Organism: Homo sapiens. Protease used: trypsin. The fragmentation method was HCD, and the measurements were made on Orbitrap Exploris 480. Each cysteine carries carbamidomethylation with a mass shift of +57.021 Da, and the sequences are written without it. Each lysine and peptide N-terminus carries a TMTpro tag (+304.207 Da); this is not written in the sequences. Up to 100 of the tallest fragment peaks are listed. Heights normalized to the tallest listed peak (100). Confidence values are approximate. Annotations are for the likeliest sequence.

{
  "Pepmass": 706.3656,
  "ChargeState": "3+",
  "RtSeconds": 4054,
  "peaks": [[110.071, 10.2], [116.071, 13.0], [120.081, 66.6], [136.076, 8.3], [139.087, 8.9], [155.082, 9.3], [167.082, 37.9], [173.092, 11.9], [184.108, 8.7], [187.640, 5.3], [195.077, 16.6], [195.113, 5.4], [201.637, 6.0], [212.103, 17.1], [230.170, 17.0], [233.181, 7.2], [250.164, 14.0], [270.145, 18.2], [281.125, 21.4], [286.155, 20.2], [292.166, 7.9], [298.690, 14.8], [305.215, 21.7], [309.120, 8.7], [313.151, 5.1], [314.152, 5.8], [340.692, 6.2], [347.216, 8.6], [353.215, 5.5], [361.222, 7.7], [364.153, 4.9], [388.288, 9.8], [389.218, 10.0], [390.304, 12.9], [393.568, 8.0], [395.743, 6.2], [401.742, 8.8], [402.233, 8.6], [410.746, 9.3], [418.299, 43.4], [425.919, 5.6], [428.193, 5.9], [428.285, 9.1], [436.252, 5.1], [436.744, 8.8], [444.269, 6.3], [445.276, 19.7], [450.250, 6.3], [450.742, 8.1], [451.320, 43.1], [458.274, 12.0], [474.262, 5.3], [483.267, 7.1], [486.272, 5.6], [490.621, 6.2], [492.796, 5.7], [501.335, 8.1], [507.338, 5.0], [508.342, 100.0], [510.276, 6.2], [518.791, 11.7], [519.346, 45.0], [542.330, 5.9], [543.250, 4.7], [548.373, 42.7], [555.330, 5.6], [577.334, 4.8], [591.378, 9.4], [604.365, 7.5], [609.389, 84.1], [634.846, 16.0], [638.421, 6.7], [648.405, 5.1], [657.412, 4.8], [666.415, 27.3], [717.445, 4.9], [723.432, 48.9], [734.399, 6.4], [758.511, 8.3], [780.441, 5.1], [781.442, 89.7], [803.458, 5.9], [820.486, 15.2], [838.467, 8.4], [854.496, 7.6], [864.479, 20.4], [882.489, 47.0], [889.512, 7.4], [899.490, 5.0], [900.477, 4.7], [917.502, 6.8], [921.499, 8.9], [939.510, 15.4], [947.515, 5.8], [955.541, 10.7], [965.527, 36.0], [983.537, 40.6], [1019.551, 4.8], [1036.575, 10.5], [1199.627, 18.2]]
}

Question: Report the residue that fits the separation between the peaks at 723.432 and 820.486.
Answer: Subtraction gives 97.054, which matches the residue mass of proline (P) (97.053).

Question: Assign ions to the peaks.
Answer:
y1 +K 451.320
y2 +G 508.342
y3 +T 609.389
y4 +N 723.432
y5 +P 820.486
y5++ 410.746
b1 +L 418.299
b2 +T 519.346
b3 +F 666.415
b4 +D 781.442
b5 +T 882.489
b6 +T 983.537
y3-H2O 591.378
y4-H2O++ 353.215
y5-NH3 803.458
y5-H2O++ 401.742
y5-NH3++ 402.233
y6-H3PO4 889.512
y7-H3PO4 1036.575
y7-H3PO4++ 518.791
b2-H2O 501.335
b3-H2O 648.405
b5-H2O 864.479
b6-H2O 965.527
b8-H3PO4 1199.627
a1 390.304
a3 638.421
a5 854.496
a6 955.541
internal PN-CO 184.108
internal PN 212.103
internal PNT 313.151
internal TFD 364.153
F immonium 120.081
whole tag 305.215

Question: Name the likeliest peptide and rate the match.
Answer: LTFDTTFS[Phospho]PNTGK
Reliability: secure, 99%

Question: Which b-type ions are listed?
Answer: b1, b2, b3, b4, b5 and b6.

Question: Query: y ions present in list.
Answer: y1, y2, y3, y4 and y5.